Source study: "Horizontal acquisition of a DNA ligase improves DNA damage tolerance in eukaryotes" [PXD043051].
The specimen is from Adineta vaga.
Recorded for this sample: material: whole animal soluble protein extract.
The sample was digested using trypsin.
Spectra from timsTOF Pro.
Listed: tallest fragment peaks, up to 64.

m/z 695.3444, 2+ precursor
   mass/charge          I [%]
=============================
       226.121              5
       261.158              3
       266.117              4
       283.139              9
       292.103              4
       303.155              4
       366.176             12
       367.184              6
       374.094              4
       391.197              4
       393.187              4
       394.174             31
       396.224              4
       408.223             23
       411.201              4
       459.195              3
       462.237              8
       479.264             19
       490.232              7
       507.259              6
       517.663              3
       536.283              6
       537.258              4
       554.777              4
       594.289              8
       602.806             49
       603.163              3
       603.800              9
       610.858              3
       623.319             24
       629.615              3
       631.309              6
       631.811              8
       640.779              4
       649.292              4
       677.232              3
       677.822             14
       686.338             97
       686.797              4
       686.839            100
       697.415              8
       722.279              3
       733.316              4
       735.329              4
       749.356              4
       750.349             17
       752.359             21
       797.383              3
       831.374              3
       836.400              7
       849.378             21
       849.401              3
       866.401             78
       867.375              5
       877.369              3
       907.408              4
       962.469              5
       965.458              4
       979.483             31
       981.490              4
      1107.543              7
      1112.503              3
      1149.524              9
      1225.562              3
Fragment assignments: 226.121 -> int PQ | 261.158 -> y2 | 266.117 -> b3-17 | 283.139 -> b3 | 391.197 -> y3-17 | 393.187 -> b4-18 | 394.174 -> b4-17 | 396.224 -> int GPQI | 408.223 -> y3 | 411.201 -> b4 | 507.259 -> b5-17 | 536.283 -> y4 | 594.289 -> y10-17^2+ | 602.806 -> y10^2+ | 623.319 -> y5 | 631.309 -> y11^2+ | 631.811 -> y11^2+ iso1 | 686.338 -> prec-18^2+ | 686.839 -> prec-17^2+ | 735.329 -> y6-17 | 749.356 -> b7-18 | 750.349 -> b7-17 | 752.359 -> y6 | 836.400 -> b8-18 | 849.378 -> y7-17 | 866.401 -> y7 | 962.469 -> y8-17 | 979.483 -> y8 | 1107.543 -> y9 | 1112.503 -> b10-17 | 1225.562 -> b11-18
Suggested sequence: QGPQINESQFNK, very high, 99%
Chemical formula: C59H92N18O21
Theoretical neutral mass: 1388.6684 Da
Mass error: +4.2 ppm
Cleavages seen: 10 of 11
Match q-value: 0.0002
Neutral mass: 1388.674 Da
Residues the ladder does not order: N11-K12